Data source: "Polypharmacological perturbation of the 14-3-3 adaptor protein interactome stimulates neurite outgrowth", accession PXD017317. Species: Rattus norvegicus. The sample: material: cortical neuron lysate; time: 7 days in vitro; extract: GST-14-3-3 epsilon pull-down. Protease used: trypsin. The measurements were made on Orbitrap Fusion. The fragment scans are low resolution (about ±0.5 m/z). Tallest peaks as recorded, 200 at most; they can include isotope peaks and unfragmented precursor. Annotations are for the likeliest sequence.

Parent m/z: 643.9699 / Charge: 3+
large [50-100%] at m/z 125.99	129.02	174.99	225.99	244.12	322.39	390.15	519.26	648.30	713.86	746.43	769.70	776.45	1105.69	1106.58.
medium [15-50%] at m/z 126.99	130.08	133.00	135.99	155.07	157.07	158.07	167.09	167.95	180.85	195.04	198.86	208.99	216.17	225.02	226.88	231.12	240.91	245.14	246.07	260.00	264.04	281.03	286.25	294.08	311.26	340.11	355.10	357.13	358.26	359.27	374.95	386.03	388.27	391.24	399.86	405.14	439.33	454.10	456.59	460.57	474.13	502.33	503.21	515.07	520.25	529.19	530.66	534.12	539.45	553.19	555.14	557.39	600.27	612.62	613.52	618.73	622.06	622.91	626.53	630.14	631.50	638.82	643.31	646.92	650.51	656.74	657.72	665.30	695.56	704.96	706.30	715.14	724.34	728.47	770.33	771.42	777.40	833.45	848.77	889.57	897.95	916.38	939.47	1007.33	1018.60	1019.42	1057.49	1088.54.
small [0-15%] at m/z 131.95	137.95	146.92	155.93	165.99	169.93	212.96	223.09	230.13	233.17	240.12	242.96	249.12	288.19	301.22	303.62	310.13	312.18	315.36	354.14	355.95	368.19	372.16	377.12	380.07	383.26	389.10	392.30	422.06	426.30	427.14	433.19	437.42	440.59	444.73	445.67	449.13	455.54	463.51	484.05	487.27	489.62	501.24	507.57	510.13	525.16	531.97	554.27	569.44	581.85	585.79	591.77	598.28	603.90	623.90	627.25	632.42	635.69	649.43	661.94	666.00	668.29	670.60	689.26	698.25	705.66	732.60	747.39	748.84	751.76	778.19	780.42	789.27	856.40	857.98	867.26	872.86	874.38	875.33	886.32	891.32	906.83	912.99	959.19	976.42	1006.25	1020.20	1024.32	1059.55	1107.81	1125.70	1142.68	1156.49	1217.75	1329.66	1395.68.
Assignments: 174.99 is y1 | 390.15 is y3 | 519.26 is y4 | 648.30 is y5 | 776.45 is y6 | 889.57 is y7 | 1018.60 is y8 | 1105.69 is y9 | 553.19 is y9++ | 622.06 is y10++ | 1329.66 is y11 | 665.30 is y11++ | 713.86 is y12++ | 244.12 is b2 | 706.30 is b12++ | 157.07 is y1-H2O | 357.13 is b3-H2O | 649.43 is y5 isotope | 777.40 is y6 isotope | 1019.42 is y8 isotope | 1106.58 is y9 isotope
Proposed sequence: ENMEPSHSEIKEESKR
Reliability: 99%
Formula: C78H128N24O31S
Calculated monoisotopic mass: 1928.8898 Da
Mass error: -1.0 ppm